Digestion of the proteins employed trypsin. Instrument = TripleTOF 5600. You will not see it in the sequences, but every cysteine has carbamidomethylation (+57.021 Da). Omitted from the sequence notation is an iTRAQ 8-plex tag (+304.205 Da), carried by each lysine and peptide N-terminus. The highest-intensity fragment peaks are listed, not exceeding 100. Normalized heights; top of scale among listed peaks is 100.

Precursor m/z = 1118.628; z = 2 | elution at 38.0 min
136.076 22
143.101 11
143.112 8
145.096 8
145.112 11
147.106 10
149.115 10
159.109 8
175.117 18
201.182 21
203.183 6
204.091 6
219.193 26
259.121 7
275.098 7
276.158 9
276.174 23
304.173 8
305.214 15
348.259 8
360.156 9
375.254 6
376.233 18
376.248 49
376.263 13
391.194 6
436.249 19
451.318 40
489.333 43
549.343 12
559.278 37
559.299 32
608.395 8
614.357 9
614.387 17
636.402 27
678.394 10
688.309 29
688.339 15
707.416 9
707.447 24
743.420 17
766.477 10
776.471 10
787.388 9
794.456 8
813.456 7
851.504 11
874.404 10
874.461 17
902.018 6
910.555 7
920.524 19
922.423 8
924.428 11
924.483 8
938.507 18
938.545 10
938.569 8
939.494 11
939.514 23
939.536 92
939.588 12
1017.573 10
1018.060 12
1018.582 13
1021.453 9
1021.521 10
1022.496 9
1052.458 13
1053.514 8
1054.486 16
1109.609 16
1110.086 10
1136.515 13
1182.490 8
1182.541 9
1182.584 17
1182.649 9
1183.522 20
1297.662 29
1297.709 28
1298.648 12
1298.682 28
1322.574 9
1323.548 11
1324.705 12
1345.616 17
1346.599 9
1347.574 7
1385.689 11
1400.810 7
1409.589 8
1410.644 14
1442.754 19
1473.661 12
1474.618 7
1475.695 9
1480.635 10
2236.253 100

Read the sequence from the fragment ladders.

A precursor at m/z 1118.628 with charge 2+ means a neutral mass of 2235.241 Da.

y ions read from the C-terminal end; the starting point is water plus a proton (19.018):
y1 451.318: +432.300 = K(+304.21)
y2 614.387: +163.069 = Y
y3 743.420: +129.033 = E
y5 939.536: +196.116 = a gap that could be P + V
y 1298.682: +359.146 = a gap, not read here
y 1442.754: +144.072 = a gap that could be G + S
The whole peptide (MH+) lies 793.49 above the last y ion, matching a gap, not read here

Series: b; read from: N-terminus; start: a proton (1.007):
b1 376.248: +375.241 = A with the terminal +304.21
b2 489.333: +113.085 = L/I
b3 636.402: +147.069 = F
b4 707.447: +71.045 = A
b6 851.504: +144.057 = a gap that could be G + S
b 1182.649: +331.145 = a gap, not read here
b 1297.662: +115.013 = D

b 707.447 plus y 1442.754 differs from the neutral mass plus two protons by 87.05 = S
b 851.504 plus y 1442.754 differs from the neutral mass plus two protons by 57.00 = G
b 851.504 plus y 1298.682 differs from the neutral mass plus two protons by 87.07 = S
b 1182.649 plus y 1298.682 differs from the neutral mass plus two protons by 244.08 = a gap that could be D + E, or M(+15.99) + P

Sequence with mass gaps: ALFASGS[244.08]D[196.116]EYK. L = Leu or Ile.

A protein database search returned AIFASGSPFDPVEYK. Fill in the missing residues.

Gap 244.08 -> PF (244.121)
Gap 196.116 -> PV (196.121)
Whole peptide: calculated 2235.204 Da, measured 2235.241.

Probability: 99%
Assignments: Imm-Y = 136.076, cleaved tag = 305.214, a1 = 348.259, internal PFD = 360.156, b1 = 376.248, y1 = 451.318, b2 = 489.333, y2 = 614.387, b3 = 636.402, b4 = 707.447, y3 = 743.420, a5 = 766.477, b5-H2O = 776.471, b5 = 794.456, b6 = 851.504, y13++ = 874.461, b7-H2O = 920.524, b7 = 938.507, y5 = 939.536, b8-H2O = 1017.573, prec-H2O++ = 1109.609, prec-NH3++ = 1110.086, b9 = 1182.649, b10 = 1297.662, y8 = 1298.682, y10 = 1442.754